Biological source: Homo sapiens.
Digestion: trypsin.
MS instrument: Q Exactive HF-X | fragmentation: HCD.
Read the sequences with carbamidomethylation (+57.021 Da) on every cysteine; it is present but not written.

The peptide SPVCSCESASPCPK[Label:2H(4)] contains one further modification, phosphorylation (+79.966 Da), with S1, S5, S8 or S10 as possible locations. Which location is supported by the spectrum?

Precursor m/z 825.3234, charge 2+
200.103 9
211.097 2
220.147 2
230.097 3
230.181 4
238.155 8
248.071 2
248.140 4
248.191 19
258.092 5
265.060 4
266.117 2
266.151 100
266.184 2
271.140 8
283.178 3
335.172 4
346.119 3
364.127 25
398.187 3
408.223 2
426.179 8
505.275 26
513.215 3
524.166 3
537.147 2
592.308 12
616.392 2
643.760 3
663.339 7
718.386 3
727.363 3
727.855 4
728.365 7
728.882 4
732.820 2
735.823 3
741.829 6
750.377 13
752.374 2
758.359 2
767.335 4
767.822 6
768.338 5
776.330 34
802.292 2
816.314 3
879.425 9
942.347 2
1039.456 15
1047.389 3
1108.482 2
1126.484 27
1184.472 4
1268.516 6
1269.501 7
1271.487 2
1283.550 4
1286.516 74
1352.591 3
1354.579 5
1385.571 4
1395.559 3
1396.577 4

The modification is on S1: S[Phospho]PVCSCESASPCPK[Label:2H(4)]. b3 at 364.127, y10 at 1126.484 and y11 at 1286.516 will fit S1 but will not fit S5. The ions b3 at 364.127, y10 at 1126.484 and y11 at 1286.516 fit S1 and not S8. The modification must be on S1, not on S10, to fit b3 at 364.127, y10 at 1126.484 and y11 at 1286.516.

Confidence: near certain
Marked peaks: 230.097 (int(PC-CO)) | 230.181 (y2-H2O) | 248.071 (int(CS)) | 248.191 (y2) | 258.092 (int(PC)) | 265.060 (b2) | 266.151 (b3-H3PO4) | 346.119 (b3-H2O) | 364.127 (b3) | 408.223 (y3) | 426.179 (b4-H3PO4) | 505.275 (y4) | 513.215 (b5-H3PO4) | 537.147 (int(CSCE)) | 592.308 (y5) | 643.760 (y11(2+)) | 663.339 (y6) | 732.820 (y13-H2O(2+)) | 741.829 (y13(2+)) | 750.377 (y7) | 776.330 (prec-H3PO4(2+)) | 802.292 (b7-H3PO4) | 816.314 (prec-H2O(2+)) | 879.425 (y8) | 1039.456 (y9) | 1047.389 (b10-H3PO4) | 1108.482 (y10-H2O) | 1126.484 (y10) | 1268.516 (y11-H2O) | 1286.516 (y11) | 1385.571 (y12)